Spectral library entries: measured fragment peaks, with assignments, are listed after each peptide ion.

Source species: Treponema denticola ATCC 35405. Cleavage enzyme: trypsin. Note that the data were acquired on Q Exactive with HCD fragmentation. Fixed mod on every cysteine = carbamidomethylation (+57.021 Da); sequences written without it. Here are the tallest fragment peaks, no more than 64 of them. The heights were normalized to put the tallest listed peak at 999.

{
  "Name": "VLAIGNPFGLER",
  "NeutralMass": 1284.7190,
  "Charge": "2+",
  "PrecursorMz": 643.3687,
  "ms2": [[120.081, 135, "Imm-F"], [128.107, 20], [129.102, 115], [130.086, 28], [136.076, 64], [143.118, 22, "internal-IG-CO"], [147.113, 37], [157.134, 268, "internal-LA-CO"], [158.093, 38, "y1-NH3"], [159.092, 25], [169.097, 30], [171.113, 40, "internal-IG"], [172.072, 33, "internal-GN"], [175.119, 319, "y1"], [185.129, 158, "internal-LA"], [185.165, 800, "a2"], [197.129, 20], [199.108, 22], [213.160, 999, "b2"], [217.134, 67, "internal-PF-CO"], [226.119, 35], [237.124, 20], [239.175, 42], [242.150, 42, "internal-AIG"], [245.129, 38, "internal-PF"], [269.125, 40, "internal-GNP"], [270.182, 37], [284.197, 404, "b3"], [285.155, 43, "internal-IGN"], [287.135, 36, "y2-NH3"], [297.123, 23], [302.150, 93, "internal-PFG"], [304.162, 52, "y2"], [311.171, 36], [339.166, 22], [339.203, 20], [341.219, 23], [356.192, 23, "internal-AIGN"], [359.698, 74, "y6 2+"], [369.286, 21], [387.241, 46], [399.167, 26], [399.692, 35], [415.234, 45, "internal-PFGL"], [417.247, 24, "y3"], [456.186, 35], [457.240, 35, "y4-NH3"], [474.268, 138, "y4"], [544.278, 47, "internal-PFGLE"], [569.272, 26], [586.290, 25], [621.336, 76, "y5"], [658.355, 46], [701.364, 115, "y6-NH3"], [718.389, 605, "y6"], [815.407, 69, "y7-NH3"], [832.432, 146, "y7"], [872.426, 39, "y8-NH3"], [889.453, 820, "y8"], [900.426, 21], [1002.537, 304, "y9"], [1056.557, 23, "y10-NH3"], [1073.574, 530, "y10"], [1186.666, 37, "y11"]]
}
Match probability: 0.99

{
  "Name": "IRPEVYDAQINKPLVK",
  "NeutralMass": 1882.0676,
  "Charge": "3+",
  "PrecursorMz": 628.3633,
  "ms2": [[120.081, 169], [129.102, 999, "y1-H2O"], [130.086, 398, "y1-NH3"], [136.076, 656, "Imm-Y"], [147.113, 357, "y1"], [155.118, 73], [157.133, 75], [159.077, 69], [175.119, 178, "b3-H2O 2+"], [183.113, 120], [183.149, 197, "internal-PL-CO"], [185.128, 65], [197.129, 75], [199.108, 80, "internal-PE-CO"], [200.140, 197, "internal-IN-CO"], [201.124, 201, "internal-EV-CO"], [209.090, 61], [211.109, 67, "internal-EV-H2O"], [211.144, 297, "internal-PL"], [215.139, 99], [226.119, 197], [226.155, 75, "internal-KP"], [227.103, 97, "internal-PE"], [228.134, 112, "internal-IN"], [229.117, 78, "internal-EV"], [233.128, 71], [240.134, 105, "b4-NH3 2+"], [244.093, 60], [244.166, 86], [246.181, 118, "y2"], [253.166, 215, "b2-NH3"], [258.145, 84], [260.196, 60], [261.124, 100], [270.193, 112, "b2"], [279.098, 91, "internal-YD"], [294.181, 92], [310.212, 99, "internal-PLV"], [312.192, 82], [357.179, 83], [360.193, 63], [416.207, 58], [437.228, 71, "b7 2+"], [438.311, 62, "y4-H2O"], [456.319, 335, "y4"], [495.301, 76], [496.290, 261, "b4"], [517.254, 70], [545.251, 243], [567.364, 79, "a5"], [595.357, 280, "b5"], [604.261, 58, "internal-PEVYD"], [658.336, 109], [698.459, 108, "y6"], [748.339, 92], [758.411, 182], [786.391, 141], [811.548, 87, "y7"], [847.410, 54], [873.448, 561, "b7"], [944.486, 145, "b8"], [956.437, 63], [1044.547, 89, "a9"], [1072.544, 167, "b9"]]
}
Match probability: 0.99

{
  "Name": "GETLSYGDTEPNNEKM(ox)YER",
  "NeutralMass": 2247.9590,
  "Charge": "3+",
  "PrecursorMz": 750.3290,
  "ms2": [[129.102, 192], [136.076, 406, "Imm-Y"], [141.066, 198], [147.113, 90], [159.077, 338, "a2"], [175.119, 263, "y1"], [187.072, 718, "b2"], [187.144, 491, "internal-TL-CO"], [199.072, 71, "internal-DT-H2O"], [203.103, 73, "internal-ET-CO"], [212.103, 111, "internal-PN"], [213.087, 146, "internal-ET-H2O"], [215.139, 138, "internal-TL"], [217.082, 71, "internal-DT"], [221.092, 63, "internal-YG"], [223.108, 408, "internal-SY-CO"], [231.098, 153, "internal-ET"], [243.098, 76], [251.103, 126, "internal-SY"], [252.098, 68], [256.093, 176, "internal-GDT-H2O"], [258.144, 89, "internal-EK"], [270.109, 594, "b3-H2O"], [273.087, 148], [274.103, 200, "internal-GDT"], [284.161, 73, "internal-TLS-H2O"], [288.119, 489, "b3"], [302.170, 75, "internal-TLS"], [304.160, 78, "y2"], [336.119, 119, "internal-YGD"], [355.198, 128], [357.139, 80], [383.193, 73, "b4-H2O"], [385.135, 104], [455.187, 92, "internal-EPNN"], [467.225, 150, "y3"], [485.167, 74], [550.260, 197, "y4-CH4SO"], [558.260, 92], [566.774, 456, "y9-CH4SO 2+"], [590.263, 118, "y9-NH3 2+"], [598.772, 475, "y9 2+"], [614.262, 110, "y4"], [622.290, 105], [654.291, 77, "y10-H2O 2+"], [678.357, 178, "y5-CH4SO"], [742.357, 113, "y5"], [767.842, 96, "y13-CH4SO 2+"], [799.843, 108, "y13 2+"], [807.399, 81, "y6-CH4SO"], [849.373, 80, "y14-CH4SO 2+"], [881.377, 65, "y14 2+"], [892.894, 76], [921.446, 89, "y7-CH4SO"], [979.416, 87], [980.418, 134], [985.444, 76, "y7"], [1035.486, 96, "y8-CH4SO"], [1111.454, 90], [1115.511, 185], [1132.540, 999, "y9-CH4SO"], [1179.516, 88, "y9-NH3"], [1196.538, 499, "y9"], [1261.589, 68, "y10-CH4SO"]]
}
Match probability: 0.99

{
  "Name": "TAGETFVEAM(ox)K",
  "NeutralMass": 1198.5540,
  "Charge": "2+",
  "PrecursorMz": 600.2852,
  "ms2": [[120.081, 91, "Imm-F"], [127.087, 44], [129.066, 52, "internal-AG"], [129.102, 301, "y1-H2O"], [130.086, 60, "y1-NH3"], [133.043, 33], [136.076, 128], [141.065, 40], [145.097, 999, "a2"], [147.113, 125, "y1"], [157.097, 112], [159.076, 70, "internal-GE-CO"], [170.045, 33], [171.148, 64], [173.092, 433, "b2"], [181.097, 42], [185.092, 48], [187.071, 134, "internal-GE"], [199.144, 35], [211.145, 31], [212.103, 48, "b3-H2O"], [212.140, 36], [213.087, 61], [219.080, 37, "internal-AM(ox)"], [219.149, 40, "internal-FV-CO"], [221.129, 67, "internal-TF-CO"], [229.118, 50, "internal-VE"], [230.114, 173, "b3"], [230.149, 91, "y2-CH4SO"], [247.144, 45, "internal-FV"], [248.161, 78], [249.125, 86, "internal-TF"], [256.165, 89], [270.108, 78, "internal-GET-H2O"], [288.119, 71, "internal-GET"], [294.149, 150, "y2"], [300.155, 36, "internal-VEA"], [301.187, 127, "y3-CH4SO"], [324.101, 34], [331.161, 35, "a4"], [341.146, 32, "b4-H2O"], [359.157, 31, "b4"], [365.185, 191, "y3"], [376.186, 35, "internal-FVE"], [389.183, 35], [412.220, 91], [417.179, 36], [430.230, 155, "y4-CH4SO"], [476.214, 67, "y4-H2O"], [477.228, 33], [494.227, 127, "y4"], [521.260, 40], [529.300, 111, "y5-CH4SO"], [593.296, 116, "y5"], [645.284, 31], [676.369, 127, "y6-CH4SO"], [681.289, 52], [734.340, 32], [740.368, 67, "y6"], [777.415, 133, "y7-CH4SO"], [841.416, 50, "y7"], [844.349, 75], [963.486, 118, "y9-CH4SO"], [1027.484, 36, "y9"]]
}
Match probability: 0.99

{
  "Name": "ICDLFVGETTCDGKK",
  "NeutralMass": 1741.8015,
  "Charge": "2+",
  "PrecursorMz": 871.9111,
  "ms2": [[120.081, 95, "Imm-F"], [129.102, 156, "y1-H2O"], [130.086, 35, "y1-NH3"], [131.118, 171], [133.043, 92, "Imm-C(cam)"], [138.056, 33], [147.113, 65, "y1"], [157.134, 34], [175.119, 90], [185.056, 40], [186.124, 76, "internal-GK"], [201.123, 36, "internal-DL-CO"], [219.150, 30, "internal-FV-CO"], [229.118, 60, "internal-DL"], [230.060, 28], [233.165, 48, "internal-LF-CO"], [246.127, 64, "a2"], [247.146, 30, "internal-FV"], [257.096, 71], [260.172, 96], [261.160, 87, "internal-LF"], [274.122, 199, "b2"], [275.208, 31, "y2"], [276.065, 493, "internal-CD"], [283.141, 27], [298.140, 135], [301.152, 30, "internal-DGK"], [332.230, 189, "y3"], [333.087, 40, "internal-CDG"], [361.154, 51, "a3"], [371.158, 29], [376.188, 104, "internal-DLF"], [377.113, 42, "internal-TCD"], [389.149, 999, "b3"], [447.258, 69, "y4"], [461.182, 48, "internal-CDGK"], [474.240, 84, "a4"], [475.250, 38], [478.159, 31, "internal-TTCD"], [490.213, 29], [491.198, 53], [502.233, 74, "b4"], [508.224, 61], [536.219, 138, "internal-CDLF"], [562.229, 27], [604.282, 29], [607.288, 122, "y5"], [621.306, 32], [635.288, 34], [686.438, 74], [708.337, 98, "y6"], [763.289, 26], [809.381, 121, "y7"], [849.342, 25], [854.486, 27], [938.427, 54, "y8"], [977.441, 60, "y9-H2O"], [995.448, 435, "y9"], [1076.504, 32, "y10-H2O"], [1094.516, 257, "y10"], [1223.572, 28, "y11-H2O"], [1241.586, 169, "y11"], [1354.669, 39, "y12"], [1469.697, 67, "y13"]]
}
Match probability: 0.99